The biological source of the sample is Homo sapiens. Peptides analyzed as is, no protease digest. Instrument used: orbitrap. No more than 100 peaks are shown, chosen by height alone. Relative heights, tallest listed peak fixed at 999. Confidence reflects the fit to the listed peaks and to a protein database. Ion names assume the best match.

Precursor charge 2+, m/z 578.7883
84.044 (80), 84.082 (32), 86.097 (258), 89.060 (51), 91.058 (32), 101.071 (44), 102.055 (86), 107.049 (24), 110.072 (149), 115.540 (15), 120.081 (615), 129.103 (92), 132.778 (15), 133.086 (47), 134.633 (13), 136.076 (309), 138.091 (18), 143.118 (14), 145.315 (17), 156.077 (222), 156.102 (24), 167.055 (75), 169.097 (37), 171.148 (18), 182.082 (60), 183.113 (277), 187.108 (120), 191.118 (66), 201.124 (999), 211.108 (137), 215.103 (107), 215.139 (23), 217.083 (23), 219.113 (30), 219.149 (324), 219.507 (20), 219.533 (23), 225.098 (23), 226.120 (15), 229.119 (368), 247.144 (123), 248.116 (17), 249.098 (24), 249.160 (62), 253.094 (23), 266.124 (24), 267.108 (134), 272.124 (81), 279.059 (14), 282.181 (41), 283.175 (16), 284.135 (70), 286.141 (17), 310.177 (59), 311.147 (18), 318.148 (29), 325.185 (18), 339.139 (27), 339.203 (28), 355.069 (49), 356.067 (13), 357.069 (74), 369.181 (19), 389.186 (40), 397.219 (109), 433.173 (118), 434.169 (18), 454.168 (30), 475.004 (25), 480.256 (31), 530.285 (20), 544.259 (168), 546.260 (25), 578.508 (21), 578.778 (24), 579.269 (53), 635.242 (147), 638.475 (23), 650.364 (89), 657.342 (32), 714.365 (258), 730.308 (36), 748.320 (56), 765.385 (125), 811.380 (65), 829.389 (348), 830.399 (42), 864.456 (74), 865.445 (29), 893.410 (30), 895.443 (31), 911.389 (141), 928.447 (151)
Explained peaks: y1 +H 156.08 | y2 +Q 284.14 | y3 +L 397.22 | y4 +M[+15.9949] 544.26 | y5 +L 657.34 | y6 +G 714.37 | y7 +D 829.39 | y8 +V 928.45 | b2 +EV 229.12 | y2-H2O 266.12 | y2-NH3 267.11 | y4-CH4SO 480.26 | y6-CH4SO 650.36 | y7-H2O 811.38 | y8-CH4SO 864.46 | b2-H2O 211.11 | b3-H2O 310.18 | a1 102.06 | a2 201.12 | int VD-CO 187.11 | int VD 215.10 | int VDG 272.12 | int DGL 286.14 | int GLM[+15.9949] 318.15 | int M[+15.9949]LQ 389.19 | int DGLM[+15.9949] 433.17 | immonium E-H2O 84.04 | immonium L/I 86.10 | immonium Q 101.07 | immonium H 110.07 | y7 iso1 830.40
What it could be:
1. EVVDGLM[+15.9949]LQH (confidence 0.99)
Share of listed intensity explained: 55%; Bond coverage: 8 of 9; Organism: Homo sapiens; Observed mass: 1155.562 Da; Residues the ladder does not order: E1-V2